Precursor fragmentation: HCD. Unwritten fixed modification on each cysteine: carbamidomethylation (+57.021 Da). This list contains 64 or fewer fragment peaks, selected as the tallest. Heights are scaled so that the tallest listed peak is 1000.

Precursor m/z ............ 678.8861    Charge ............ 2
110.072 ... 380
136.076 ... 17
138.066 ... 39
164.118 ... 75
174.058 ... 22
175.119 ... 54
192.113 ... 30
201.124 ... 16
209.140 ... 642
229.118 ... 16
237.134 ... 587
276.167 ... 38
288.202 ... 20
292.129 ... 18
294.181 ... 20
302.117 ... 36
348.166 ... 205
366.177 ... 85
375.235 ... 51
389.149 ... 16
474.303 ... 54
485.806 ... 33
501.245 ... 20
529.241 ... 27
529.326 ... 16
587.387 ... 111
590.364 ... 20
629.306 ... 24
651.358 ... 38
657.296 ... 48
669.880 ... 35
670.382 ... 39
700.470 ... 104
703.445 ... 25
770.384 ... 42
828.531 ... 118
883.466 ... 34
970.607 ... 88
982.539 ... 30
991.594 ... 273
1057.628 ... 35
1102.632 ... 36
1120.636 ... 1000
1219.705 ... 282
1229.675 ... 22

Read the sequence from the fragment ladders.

From precursor m/z 678.8861 and charge 2+, the neutral mass comes to 1355.758 Da.

We read the y series from the C-terminus, starting from water plus a proton (19.018):
y1 175.119: +156.101 = R
y2 276.167: +101.048 = T
y3 375.235: +99.068 = V
y4 474.303: +99.068 = V
y5 587.387: +113.084 = L/I
y6 700.470: +113.083 = L/I
y7 828.531: +128.061 = Q
y8 991.594: +163.063 = Y
y9 1120.636: +129.042 = E
y10 1219.705: +99.069 = V
Step from the last y ion to MH+: 137.06 = H

From a start of one proton (1.007), the b ions read from the N-terminal end:
b2 237.134: +236.127 = a mass that would fit H + V
b3 366.177: +129.043 = E
b4 529.241: +163.064 = Y
b5 657.296: +128.055 = Q
b6 770.384: +113.088 = L/I
b7 883.466: +113.082 = L/I
b8 982.539: +99.073 = V
The last b ion falls 356.22 short of MH+ minus water, which corresponds to an open gap

The peptide matched here is HVEYQILVVTR; its mass is calculated as 1355.756 Da. The mass differences alone cannot distinguish L from I.

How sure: 0.99
Peak assignments:
110.072	immonium H
136.076	immonium Y
175.119	y1
201.124	internal-VT
209.140	a2
229.118	internal-VE
237.134	b2
276.167	y2
292.129	internal-YQ
348.166	b3-H2O
366.177	b3
375.235	y3
474.303	y4
501.245	a4
529.241	b4
587.387	y5
629.306	a5
657.296	b5
669.880	precursor-H2O²⁺
670.382	precursor-H2O²⁺ isotope
700.470	y6
770.384	b6
828.531	y7
883.466	b7
982.539	b8
991.594	y8
1102.632	y9-H2O
1120.636	y9
1219.705	y10